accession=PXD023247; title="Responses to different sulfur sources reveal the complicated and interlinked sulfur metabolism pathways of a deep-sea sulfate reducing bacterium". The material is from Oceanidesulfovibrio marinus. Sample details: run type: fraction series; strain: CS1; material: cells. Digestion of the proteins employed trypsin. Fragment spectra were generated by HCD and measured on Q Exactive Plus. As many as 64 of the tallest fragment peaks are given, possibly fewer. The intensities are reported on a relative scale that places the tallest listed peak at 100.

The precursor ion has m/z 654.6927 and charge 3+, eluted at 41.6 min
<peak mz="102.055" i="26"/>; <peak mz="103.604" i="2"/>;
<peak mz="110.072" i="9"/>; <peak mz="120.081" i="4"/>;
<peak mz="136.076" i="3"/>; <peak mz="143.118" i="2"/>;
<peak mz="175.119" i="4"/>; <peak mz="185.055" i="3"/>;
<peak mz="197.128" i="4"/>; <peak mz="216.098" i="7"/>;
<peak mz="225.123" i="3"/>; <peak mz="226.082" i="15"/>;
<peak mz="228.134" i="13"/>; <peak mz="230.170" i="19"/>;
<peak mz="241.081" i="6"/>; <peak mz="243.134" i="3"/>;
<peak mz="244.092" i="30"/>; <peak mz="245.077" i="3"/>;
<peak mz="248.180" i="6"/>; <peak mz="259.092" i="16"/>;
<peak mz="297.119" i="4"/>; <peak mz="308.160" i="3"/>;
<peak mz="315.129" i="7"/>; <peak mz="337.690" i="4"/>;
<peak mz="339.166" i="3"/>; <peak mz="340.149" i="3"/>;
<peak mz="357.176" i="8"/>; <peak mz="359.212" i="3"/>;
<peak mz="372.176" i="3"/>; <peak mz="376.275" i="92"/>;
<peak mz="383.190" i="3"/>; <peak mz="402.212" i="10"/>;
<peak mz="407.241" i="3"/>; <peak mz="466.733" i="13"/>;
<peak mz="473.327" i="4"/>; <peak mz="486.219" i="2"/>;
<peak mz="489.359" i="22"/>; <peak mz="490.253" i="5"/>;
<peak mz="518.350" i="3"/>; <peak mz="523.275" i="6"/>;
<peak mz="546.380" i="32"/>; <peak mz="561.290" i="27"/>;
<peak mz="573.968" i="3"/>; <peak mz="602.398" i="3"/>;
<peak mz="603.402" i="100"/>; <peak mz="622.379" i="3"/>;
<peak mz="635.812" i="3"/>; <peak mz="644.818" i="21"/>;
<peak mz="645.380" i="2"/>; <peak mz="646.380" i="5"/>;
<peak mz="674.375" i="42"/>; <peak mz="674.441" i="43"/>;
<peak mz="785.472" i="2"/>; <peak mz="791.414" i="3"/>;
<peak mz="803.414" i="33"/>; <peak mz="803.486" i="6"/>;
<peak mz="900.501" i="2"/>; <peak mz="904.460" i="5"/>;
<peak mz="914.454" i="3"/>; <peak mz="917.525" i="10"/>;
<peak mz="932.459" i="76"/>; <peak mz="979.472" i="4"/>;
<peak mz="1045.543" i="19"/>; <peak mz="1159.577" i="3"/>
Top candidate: [+229.1629]-EMAIEEINEAGGIK[+229.1629], confident, 99%
Chemical formula: C79[13C]8H146N18[15N]2O28S | Theoretical neutral mass: 1961.0545 Da | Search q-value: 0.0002 | Residues the ladder does not order: none
Peaks accounted for: 102.055 -> imm(E) | 216.098 -> internal NE-CO | 225.123 -> internal IE-H2O | 226.082 -> internal NE-H2O | 228.134 -> internal IN | 230.170 -> intact tag | 241.081 -> internal EE-H2O | 243.134 -> internal IE | 244.092 -> internal NE | 259.092 -> internal EE | 297.119 -> internal NEA-H2O | 315.129 -> internal NEA | 339.166 -> internal EIN-H2O | 357.176 -> internal EIN | 359.212 -> b1 | 372.176 -> internal IEE | 376.275 -> y1 | 486.219 -> internal EEIN | 489.359 -> y2 | 490.253 -> b2 | 546.380 -> y3 | 561.290 -> b3 | 603.402 -> y4 | 646.380 -> a4 | 674.375 -> b4 | 674.441 -> y5 | 785.472 -> y6-H2O | 803.414 -> b5 | 803.486 -> y6 | 900.501 -> y7-NH3 | 904.460 -> a6 | 914.454 -> b6-H2O | 917.525 -> y7 | 932.459 -> b6 | 1045.543 -> b7 | 1159.577 -> b8